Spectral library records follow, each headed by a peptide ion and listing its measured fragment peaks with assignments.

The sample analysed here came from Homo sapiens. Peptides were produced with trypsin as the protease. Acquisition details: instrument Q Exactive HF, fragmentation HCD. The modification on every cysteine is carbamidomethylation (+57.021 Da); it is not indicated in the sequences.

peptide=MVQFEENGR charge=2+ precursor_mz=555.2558
216.405[100]
129.102[58]
203.121[55] <a2+>
751.339[44] <y6+>
136.076[43]
120.081[37] <immonium F>
134.045[29]
879.391[29] <y7+>
885.474[28]
101.072[21] <immonium Q>
303.405[21]
175.119[20] <y1+>
527.246[19]
147.112[19]
910.415[19]
684.311[18]
390.208[18]
104.053[18] <immonium M>
521.249[17]
110.072[17]
604.268[17] <y5+>
102.055[17] <immonium E>
171.149[17]
231.114[16] <b2+>
475.234[13] <y4+>
752.332[13]
158.100[13]
431.694[12] <y7-NH3++>
259.093[12]
228.133[11]
862.359[11] <y7-NH3+>
431.196[11] <y7-H2O++>
205.081[11]
235.144[10]
458.187[10]
359.171[9] <b3+>
464.235[9]
298.100[9]
201.124[9]
199.143[9]
Probability correct: 0.99

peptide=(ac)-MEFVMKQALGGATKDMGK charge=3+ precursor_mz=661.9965
864.426[100] <y9+>
120.081[95] <immonium F>
303.099[84] <b2+>
879.522[56]
136.076[49]
102.055[47] <immonium E>
693.405[45]
880.035[44]
174.059[44] <b1+>
175.119[42]
656.051[41]
129.103[41] <y1-H2O+>
146.064[40] <a1+>
678.355[38]
104.054[37] <immonium M>
147.113[36] <y1+>
825.425[36]
718.371[35] <y14++>
458.273[34]
208.108[34]
335.176[31] <y3+>
549.239[29] <b4+>
101.072[29] <immonium Q>
596.353[29]
233.165[29]
450.173[28] <b3+>
655.717[27]
1089.611[27]
954.486[25]
807.411[25] <y8+>
767.922[25] <y15++>
679.350[24] <y6+>
347.207[24]
563.332[24]
905.958[24] <y17++>
1007.478[23] <b8+>
704.371[23]
450.247[22]
181.097[22]
841.441[22] <y16++>
Probability correct: 0.99

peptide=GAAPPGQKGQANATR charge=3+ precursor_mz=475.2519
232.141[100]
564.301[92] <y11++>
612.825[63] <y12++>
216.362[59]
408.887[57] <y12+++>
175.120[53] <y1+>
110.072[51]
129.102[41]
129.066[40] <b2+>
147.113[28]
376.535[25]
101.071[25] <a2+>
457.238[23]
458.197[21]
717.367[20] <y7+>
155.082[19]
262.141[18]
147.077[17]
301.130[17]
515.774[16] <y10++>
466.212[15]
303.079[14]
329.184[13]
273.134[13]
811.379[13]
289.207[13]
635.316[13]
736.358[13]
845.462[13] <y8+>
1030.531[12] <y10+>
555.786[12] <y11-NH3++>
130.087[12]
534.266[12]
158.092[12] <y1-NH3+>
215.139[11]
275.173[11]
258.144[11]
461.249[11] <y4+>
288.203[11]
532.283[11] <y5+>
Probability correct: 0.99